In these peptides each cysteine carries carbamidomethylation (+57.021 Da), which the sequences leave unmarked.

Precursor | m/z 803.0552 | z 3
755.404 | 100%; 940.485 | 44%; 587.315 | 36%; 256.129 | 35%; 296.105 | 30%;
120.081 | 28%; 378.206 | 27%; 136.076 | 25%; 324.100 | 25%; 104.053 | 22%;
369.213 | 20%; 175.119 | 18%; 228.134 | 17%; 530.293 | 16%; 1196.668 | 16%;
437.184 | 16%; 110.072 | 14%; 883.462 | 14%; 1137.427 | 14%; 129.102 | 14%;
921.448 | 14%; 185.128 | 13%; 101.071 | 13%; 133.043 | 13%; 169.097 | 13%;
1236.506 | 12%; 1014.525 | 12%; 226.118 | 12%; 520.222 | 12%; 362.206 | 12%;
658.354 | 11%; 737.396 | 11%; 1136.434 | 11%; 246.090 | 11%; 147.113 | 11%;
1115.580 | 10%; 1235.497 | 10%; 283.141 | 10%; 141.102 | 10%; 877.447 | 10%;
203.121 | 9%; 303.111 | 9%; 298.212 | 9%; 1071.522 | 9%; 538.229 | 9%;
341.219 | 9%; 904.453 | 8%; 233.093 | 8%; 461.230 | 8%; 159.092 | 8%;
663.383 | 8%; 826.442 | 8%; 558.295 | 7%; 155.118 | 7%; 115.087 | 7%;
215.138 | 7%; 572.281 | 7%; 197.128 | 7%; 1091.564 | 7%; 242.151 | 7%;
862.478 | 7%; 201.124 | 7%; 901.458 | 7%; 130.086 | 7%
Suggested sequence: CYITLAQALGMNMGGAPAGPAGTGK
Match confidence: confident, 99%
Modifications: only the fixed ones
Elemental formula: C102H167N29O32S3
Precursor mass error: -2.3 ppm
Organism: Homo sapiens
Residues whose order the peaks leave open: C1-Y2, L5-A8, L9-G10, M11-N12, P20-A21, G22-G24
Assigned peaks: 101.071: imm Q; 104.053: imm M; 129.102: y1-H2O; 130.086: y1-NH3; 133.043: a1; 136.076: imm Y; 141.102: int AP-CO; 147.113: y1; 169.097: int AP; 185.128: int LA; 197.128: int IT-H2O; 215.138: int IT; 226.118: int GAP; 242.151: int ALG; 246.090: int MN; 283.141: int GGAP; 296.105: a2; 303.111: int GMN; 324.100: b2; 362.206: y4; 378.206: y9 2+; 437.184: b3; 520.222: b4-H2O; 530.293: y6; 538.229: b4; 587.315: y7; 658.354: y8; 737.396: y9-H2O; 755.404: y9; 826.442: y10; 883.462: y11; 921.448: b8; 940.485: y12; 1071.522: y13; 1091.564: b10

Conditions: The biological source of the sample is Homo sapiens. Conditions of this sample: material: ejaculated spermatozoa. Proteolysis: trypsin. Fragmentation = HCD.